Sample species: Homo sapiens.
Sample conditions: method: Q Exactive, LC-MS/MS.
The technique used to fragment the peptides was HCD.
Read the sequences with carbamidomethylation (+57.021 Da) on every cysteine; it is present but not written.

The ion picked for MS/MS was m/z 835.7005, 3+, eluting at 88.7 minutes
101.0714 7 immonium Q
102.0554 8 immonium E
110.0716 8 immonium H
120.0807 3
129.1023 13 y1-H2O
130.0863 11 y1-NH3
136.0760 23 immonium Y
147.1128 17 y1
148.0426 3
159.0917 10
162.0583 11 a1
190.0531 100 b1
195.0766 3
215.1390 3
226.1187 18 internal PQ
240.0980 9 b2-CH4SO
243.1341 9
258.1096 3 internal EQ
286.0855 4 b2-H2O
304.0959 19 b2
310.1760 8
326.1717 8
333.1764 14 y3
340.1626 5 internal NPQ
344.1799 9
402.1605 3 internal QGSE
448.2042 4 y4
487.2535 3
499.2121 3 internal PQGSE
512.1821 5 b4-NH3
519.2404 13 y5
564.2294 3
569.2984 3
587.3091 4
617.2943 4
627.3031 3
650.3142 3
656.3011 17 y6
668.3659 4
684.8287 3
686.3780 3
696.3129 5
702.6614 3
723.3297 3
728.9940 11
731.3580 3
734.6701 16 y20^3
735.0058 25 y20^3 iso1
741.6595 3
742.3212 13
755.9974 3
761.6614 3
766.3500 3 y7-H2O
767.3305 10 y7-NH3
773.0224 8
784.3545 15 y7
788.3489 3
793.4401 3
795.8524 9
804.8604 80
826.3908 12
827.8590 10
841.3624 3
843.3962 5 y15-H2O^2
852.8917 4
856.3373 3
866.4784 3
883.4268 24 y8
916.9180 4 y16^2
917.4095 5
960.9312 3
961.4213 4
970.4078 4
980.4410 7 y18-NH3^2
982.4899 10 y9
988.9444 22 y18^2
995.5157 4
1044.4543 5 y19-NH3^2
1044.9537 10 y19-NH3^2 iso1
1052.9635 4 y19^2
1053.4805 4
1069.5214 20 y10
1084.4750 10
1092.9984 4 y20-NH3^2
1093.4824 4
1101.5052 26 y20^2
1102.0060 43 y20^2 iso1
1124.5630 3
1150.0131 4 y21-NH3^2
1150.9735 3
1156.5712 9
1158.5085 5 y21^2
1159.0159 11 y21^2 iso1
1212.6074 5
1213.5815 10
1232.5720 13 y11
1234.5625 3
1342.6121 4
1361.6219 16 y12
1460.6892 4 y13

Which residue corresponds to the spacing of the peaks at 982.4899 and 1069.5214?
The residue matching the gap of 87.0315 is serine (S), residue mass 87.0320.

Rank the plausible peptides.
[Acetyl]-M[Oxidation]NPQGSEQDVEYSVVQHADGEK, confident